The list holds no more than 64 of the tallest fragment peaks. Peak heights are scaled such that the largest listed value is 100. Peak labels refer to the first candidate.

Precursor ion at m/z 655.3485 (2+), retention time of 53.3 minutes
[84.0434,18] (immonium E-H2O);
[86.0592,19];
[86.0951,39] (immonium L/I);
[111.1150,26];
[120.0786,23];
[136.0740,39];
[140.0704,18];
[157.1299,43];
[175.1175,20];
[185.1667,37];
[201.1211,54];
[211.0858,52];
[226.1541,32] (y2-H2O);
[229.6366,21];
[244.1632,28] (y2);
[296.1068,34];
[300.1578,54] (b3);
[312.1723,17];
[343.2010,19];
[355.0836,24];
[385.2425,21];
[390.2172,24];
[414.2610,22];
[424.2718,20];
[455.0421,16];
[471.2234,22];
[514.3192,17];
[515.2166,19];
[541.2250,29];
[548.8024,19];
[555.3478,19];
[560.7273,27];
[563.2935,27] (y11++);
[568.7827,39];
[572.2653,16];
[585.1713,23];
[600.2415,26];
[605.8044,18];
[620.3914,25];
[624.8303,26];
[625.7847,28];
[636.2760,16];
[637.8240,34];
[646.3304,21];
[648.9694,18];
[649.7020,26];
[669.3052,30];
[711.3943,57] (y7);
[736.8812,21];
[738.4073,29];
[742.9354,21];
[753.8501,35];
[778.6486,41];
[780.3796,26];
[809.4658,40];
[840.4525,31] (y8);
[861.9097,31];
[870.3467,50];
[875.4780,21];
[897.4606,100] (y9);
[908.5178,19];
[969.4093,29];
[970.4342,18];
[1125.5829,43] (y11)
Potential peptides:
1) ALDIGEDPAALPK	high, 90%
PTMs: none
Formula: C58H96N14O20
Monoisotopic mass: 1308.6925 Da
Precursor error: -7.7 ppm
Neutral mass: 1308.682 Da

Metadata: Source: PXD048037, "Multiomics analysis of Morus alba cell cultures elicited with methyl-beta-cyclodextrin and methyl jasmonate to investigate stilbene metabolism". Sample organism: Morus alba. The sample: material: suspension culture cells; extract: total protein, phenol extraction, tryptic digest. Digestion: trypsin. Precursors were fragmented using CID; instrument: 6550 iFunnel Q-TOF LC/MS.